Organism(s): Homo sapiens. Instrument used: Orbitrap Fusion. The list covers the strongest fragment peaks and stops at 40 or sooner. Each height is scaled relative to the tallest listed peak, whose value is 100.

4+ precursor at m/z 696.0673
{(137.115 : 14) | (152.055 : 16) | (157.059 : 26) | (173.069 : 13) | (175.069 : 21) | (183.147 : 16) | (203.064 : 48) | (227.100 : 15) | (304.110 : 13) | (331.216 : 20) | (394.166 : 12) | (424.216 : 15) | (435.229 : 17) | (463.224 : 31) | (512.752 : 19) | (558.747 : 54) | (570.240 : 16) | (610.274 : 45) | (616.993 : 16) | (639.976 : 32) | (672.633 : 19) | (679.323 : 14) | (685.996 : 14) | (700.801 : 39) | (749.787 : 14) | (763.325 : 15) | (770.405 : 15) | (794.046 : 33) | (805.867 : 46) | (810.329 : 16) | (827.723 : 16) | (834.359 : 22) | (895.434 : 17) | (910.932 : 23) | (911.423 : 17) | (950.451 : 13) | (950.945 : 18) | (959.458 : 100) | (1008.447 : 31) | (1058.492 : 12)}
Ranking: no reliable match